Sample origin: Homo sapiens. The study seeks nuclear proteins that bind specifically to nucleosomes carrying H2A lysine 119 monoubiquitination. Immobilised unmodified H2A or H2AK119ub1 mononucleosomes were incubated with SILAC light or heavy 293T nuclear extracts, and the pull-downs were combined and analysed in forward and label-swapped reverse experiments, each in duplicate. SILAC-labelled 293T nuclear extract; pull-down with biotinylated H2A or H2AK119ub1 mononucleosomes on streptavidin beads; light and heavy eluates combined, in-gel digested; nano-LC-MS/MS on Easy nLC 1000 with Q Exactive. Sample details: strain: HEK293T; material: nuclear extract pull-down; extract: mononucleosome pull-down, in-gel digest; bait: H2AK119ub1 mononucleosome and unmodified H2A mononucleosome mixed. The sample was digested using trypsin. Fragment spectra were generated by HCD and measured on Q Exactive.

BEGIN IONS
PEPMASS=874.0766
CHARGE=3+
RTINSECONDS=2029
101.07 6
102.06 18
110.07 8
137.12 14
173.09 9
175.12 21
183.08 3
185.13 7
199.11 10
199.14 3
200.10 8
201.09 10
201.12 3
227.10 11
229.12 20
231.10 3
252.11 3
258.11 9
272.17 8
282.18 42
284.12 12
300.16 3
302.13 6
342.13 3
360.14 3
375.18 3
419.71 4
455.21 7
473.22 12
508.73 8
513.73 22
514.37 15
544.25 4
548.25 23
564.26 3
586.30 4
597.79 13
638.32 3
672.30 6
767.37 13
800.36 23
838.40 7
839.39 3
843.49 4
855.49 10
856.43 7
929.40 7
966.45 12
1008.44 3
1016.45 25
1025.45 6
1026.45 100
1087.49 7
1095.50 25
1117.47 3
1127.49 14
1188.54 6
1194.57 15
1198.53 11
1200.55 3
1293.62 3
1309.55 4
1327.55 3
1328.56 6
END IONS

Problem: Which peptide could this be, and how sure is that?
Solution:
1. K(+8.01)AEEATEAQEVVEATPEGAC(+57.02)TEPR(+10.01), 99%

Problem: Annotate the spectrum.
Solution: 101.07: immonium Q; 102.06: immonium E; 173.09: int(AT); 183.08: int(AE-H2O); 185.13: y1+; 199.11: int(TP); 199.14: int(VV); 200.10: int(AQ); 201.09: int(AE); 201.12: int(EV-CO); 227.10: int(PE); 229.12: int(EV); 231.10: int(TE); 258.11: int(QE); 282.18: y2+; 284.12: int(PEG); 300.16: int(VEA); 302.13: int(EAT); 375.18: b7-H2O++; 419.71: b8++; 513.73: y9++; 548.25: b10++; 564.26: y10++; 597.79: b11++; 638.32: b6+; 672.30: y5+; 767.37: b7+; 800.36: y7+; 838.40: b8+; 929.40: y8+; 966.45: b9+; 1008.44: y9-H2O+; 1026.45: y9+; 1095.50: b10+; 1127.49: y10+; 1194.57: b11+; 1198.53: y11+; 1293.62: b12+; 1309.55: y12-H2O+

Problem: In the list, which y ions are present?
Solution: y1, y2, y5, y7, y8, y9, y10 and y11.

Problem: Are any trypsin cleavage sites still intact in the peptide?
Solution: Zero missed sites.

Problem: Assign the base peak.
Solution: That's y9+ at m/z 1026.45, in other words the last 9 residues (PEGACTEPR), charge 1+.